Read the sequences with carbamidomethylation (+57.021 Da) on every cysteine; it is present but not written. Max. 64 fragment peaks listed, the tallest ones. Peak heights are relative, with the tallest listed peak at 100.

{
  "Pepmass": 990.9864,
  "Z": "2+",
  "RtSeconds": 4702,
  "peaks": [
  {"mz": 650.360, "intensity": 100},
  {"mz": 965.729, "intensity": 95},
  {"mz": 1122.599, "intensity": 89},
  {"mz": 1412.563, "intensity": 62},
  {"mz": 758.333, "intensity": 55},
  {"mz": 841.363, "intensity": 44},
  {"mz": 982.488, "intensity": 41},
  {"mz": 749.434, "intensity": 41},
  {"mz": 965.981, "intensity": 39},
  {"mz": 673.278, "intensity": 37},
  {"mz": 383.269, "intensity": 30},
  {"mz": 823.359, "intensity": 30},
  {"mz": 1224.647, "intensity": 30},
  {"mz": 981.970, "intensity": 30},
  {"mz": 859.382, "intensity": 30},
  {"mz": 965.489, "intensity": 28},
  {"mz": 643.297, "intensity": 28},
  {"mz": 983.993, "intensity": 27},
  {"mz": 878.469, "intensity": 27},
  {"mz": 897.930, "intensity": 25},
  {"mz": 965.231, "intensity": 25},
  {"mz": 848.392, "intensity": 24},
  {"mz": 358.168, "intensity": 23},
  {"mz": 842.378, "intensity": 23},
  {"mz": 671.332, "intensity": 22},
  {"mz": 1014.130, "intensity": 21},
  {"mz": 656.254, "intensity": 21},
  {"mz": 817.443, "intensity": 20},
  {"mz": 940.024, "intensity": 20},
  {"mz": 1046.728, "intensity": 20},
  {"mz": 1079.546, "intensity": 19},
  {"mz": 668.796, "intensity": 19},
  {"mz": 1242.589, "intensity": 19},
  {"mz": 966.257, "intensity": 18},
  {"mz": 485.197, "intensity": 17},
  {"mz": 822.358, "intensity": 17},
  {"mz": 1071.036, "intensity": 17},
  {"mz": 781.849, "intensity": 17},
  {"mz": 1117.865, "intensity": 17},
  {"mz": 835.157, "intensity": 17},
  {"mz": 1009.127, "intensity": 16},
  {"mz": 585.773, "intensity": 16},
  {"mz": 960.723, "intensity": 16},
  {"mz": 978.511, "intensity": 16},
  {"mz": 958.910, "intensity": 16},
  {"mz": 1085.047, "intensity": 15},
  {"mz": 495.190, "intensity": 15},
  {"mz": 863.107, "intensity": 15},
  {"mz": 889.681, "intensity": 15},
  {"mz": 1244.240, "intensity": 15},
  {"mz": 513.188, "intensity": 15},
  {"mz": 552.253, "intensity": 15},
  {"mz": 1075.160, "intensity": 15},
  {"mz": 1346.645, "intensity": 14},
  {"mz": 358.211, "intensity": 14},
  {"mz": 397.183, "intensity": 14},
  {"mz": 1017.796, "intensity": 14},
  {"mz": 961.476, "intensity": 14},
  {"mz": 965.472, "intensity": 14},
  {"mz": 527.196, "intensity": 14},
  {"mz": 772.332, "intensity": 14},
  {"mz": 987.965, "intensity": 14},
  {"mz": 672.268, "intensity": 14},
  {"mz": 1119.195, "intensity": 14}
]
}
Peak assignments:
650.360: y5
1122.599: y9
758.333: b8
841.363: b9-H2O
982.488: p-NH3++
749.434: y6
981.970: p-H2O++
859.382: b9
643.297: b7
878.469: y7
897.930: y16++
358.168: b4
513.188: b6-NH3
397.183: b5-H2O
Likeliest peptide: SVGNGDIDTPFEVSQFLR, high, 90%
PTMs: none
Formula: C87H133N23O30
Theoretical neutral mass: 1979.9589 Da
Error: -0.3 ppm
Precursor neutral mass: 1979.958 Da
Specificity: one end was not made by the enzyme

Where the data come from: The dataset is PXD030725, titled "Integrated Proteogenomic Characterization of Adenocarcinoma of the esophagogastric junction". In terms of species, the sample is from Homo sapiens. Sample details: material: esophagogastric junction tissue. Proteolysis: trypsin. These spectra were measured on autoflex.